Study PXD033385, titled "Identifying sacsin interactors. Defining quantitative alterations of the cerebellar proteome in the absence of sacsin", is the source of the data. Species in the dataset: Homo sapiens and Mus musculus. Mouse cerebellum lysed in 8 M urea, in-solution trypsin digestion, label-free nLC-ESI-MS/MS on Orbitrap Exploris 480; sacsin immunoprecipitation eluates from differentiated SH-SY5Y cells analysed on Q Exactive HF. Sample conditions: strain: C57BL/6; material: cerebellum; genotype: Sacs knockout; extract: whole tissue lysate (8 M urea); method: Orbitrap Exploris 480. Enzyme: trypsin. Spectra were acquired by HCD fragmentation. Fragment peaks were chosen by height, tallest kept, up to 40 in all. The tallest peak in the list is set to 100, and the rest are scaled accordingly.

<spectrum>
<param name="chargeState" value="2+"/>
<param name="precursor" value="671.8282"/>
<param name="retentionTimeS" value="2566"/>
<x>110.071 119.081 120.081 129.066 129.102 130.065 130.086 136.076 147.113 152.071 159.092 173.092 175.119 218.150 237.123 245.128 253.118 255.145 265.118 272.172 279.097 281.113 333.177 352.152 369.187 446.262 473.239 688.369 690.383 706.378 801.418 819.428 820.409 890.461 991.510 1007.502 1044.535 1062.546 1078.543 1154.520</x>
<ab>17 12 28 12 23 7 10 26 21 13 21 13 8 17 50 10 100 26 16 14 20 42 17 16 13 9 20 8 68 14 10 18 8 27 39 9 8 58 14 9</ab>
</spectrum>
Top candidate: not identified